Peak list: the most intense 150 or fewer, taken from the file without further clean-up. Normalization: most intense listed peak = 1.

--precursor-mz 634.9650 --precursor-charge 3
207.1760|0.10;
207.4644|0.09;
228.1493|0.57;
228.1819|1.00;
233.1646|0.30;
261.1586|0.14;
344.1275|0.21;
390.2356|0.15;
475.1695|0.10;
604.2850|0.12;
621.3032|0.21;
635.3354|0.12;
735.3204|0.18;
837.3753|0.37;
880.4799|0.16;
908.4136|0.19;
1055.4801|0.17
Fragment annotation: 233.16 (a2+), 261.16 (b2+), 344.13 (int(PDM)), 390.24 (y4+), 475.17 (int(PDMM)), 604.29 (b5+), 621.30 (y6+), 735.32 (b6+), 837.38 (y8+), 908.41 (y9+), 1055.48 (y10+)
Possible peptides: {"LFPDMMLFASEAC(cam)VGSK": "secure, 99%"}
Formula: C84H131N19O25S3 | Precursor error: +0.3 ppm | Intensity explained: 51% | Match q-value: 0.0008 | Source protein: Glucosylceramidase (GBA1, F6WDY8) | Protein's organism: Equus caballus

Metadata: This sample is of Equus caballus origin. The enzyme used for digestion was trypsin. Instrument = Q Exactive HF; fragmentation = HCD.